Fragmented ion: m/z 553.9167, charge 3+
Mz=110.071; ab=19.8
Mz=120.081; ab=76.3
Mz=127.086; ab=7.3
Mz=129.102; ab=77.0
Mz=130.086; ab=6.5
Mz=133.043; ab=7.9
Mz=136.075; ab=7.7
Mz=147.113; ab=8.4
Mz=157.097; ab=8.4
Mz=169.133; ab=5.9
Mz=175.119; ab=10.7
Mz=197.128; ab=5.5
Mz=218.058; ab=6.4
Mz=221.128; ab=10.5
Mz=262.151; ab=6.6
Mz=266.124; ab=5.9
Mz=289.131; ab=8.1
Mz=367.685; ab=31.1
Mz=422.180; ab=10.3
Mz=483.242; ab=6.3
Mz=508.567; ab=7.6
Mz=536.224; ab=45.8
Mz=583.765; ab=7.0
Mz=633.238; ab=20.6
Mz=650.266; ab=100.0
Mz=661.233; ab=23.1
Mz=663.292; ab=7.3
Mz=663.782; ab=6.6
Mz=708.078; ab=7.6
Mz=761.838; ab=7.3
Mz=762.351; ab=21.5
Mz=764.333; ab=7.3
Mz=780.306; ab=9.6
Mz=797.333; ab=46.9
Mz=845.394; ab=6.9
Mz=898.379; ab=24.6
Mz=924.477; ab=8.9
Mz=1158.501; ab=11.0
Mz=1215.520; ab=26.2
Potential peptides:
1) VGC[Carbamidomethyl]KGPYTFNNC[Carbamidomethyl]SR (confident)
Molecular formula: C69H106N22O22S2 | Calculated mass: 1658.7293 Da | Mass error: -0.6 ppm | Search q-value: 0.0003 | From protein: Quinone-reactive Ni/Fe-hydrogenase small chain (NAMH_0574, B9L8N2) | Residues the ladder does not order: V1-G2, C3-K4, P6-Y7
Annotation: imm. F (120.08); a2 (129.10); imm. C(cam) (133.04); imm. Y (136.08); b2 (157.10); y1 (175.12); int(GC[Carbamidomethyl]) (218.06); y2 (262.15); a3 (289.13); y3 (422.18); y4 (536.22); y5-NH3 (633.24); y5 (650.27); b7 (762.35); y6-NH3 (780.31); y6 (797.33); b8-H2O (845.39); y7 (898.38); y9 (1158.50); y10 (1215.52)

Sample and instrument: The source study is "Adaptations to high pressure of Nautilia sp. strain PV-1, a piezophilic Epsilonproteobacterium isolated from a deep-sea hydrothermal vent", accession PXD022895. Sample organism: Nautilia sp. PV-1. Experimental condition: strain: PV-1; material: cells; genome: NZ_CP026530. Protease used: trypsin. The experiment used Q Exactive HF as its mass spectrometer.